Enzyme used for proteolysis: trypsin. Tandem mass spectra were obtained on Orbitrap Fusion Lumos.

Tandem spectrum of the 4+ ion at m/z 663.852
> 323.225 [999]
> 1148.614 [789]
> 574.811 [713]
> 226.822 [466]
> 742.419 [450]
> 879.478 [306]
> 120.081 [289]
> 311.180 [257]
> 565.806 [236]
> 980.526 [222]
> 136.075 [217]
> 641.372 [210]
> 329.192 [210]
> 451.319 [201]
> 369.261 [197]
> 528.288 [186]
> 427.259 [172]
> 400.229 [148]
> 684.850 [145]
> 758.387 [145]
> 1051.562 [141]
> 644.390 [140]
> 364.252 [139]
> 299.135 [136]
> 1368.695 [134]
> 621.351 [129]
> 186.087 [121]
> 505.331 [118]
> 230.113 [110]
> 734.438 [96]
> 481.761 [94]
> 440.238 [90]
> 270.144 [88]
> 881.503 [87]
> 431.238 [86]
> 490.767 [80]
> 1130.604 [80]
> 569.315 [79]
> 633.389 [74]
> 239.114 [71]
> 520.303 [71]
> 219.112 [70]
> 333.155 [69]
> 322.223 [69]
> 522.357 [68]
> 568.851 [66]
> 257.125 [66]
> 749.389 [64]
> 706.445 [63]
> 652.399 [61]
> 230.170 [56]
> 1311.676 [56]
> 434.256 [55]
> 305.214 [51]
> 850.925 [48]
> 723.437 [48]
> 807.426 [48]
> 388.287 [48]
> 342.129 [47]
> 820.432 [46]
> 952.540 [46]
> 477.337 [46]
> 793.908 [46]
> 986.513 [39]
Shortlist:
1. [+304.2071]-TQSLFANAFGYPATHTIQAPGR, near certain, 99%
Modified residues: a TMTpro tag on the N-terminus
Share of listed intensity explained: 64%
Stretches of unproven order: T1-S3, P20-R22
Assigned peaks:
> 323.225 [999] ?
> 1148.614 [789] y11
> 574.811 [713] y11^2
> 226.822 [466] ?
> 742.419 [450] y7
> 879.478 [306] y8
> 120.081 [289] imm. F
> 311.180 [257] y3-18
> 565.806 [236] y11-18^2
> 980.526 [222] y9
> 136.075 [217] imm. Y
> 641.372 [210] y6
> 329.192 [210] y3
> 451.319 [201] ?
> 369.261 [197] ?
> 528.288 [186] y5
> 427.259 [172] ?
> 400.229 [148] y4
> 684.850 [145] y13^2
> 758.387 [145] y14^2
> 1051.562 [141] y10
> 644.390 [140] ?
> 364.252 [139] ?
> 299.135 [136] ?
> 1368.695 [134] y13
> 621.351 [129] b3
> 186.087 [121] int AN
> 505.331 [118] ?
> 230.113 [110] ?
> 734.438 [96] b4
> 481.761 [94] y9-18^2
> 440.238 [90] y8^2
> 270.144 [88] int PAT
> 881.503 [87] b5
> 431.238 [86] y8-18^2
> 490.767 [80] y9^2
> 1130.604 [80] y11-18
> 569.315 [79] ?
> 633.389 [74] ?
> 239.114 [71] int TH
> 520.303 [71] ?
> 219.112 [70] int FA
> 333.155 [69] int FAN
> 322.223 [69] ?
> 522.357 [68] ?
> 568.851 [66] ?
> 257.125 [66] int ANA
> 749.389 [64] y14-18^2
> 706.445 [63] a4
> 652.399 [61] ?
> 230.170 [56] ?
> 1311.676 [56] y12
> 434.256 [55] ?
> 305.214 [51] intact tag
> 850.925 [48] y16^2
> 723.437 [48] ?
> 807.426 [48] ?
> 388.287 [48] ?
> 342.129 [47] ?
> 820.432 [46] ?
> 952.540 [46] b6
> 477.337 [46] ?
> 793.908 [46] y15^2
> 986.513 [39] ?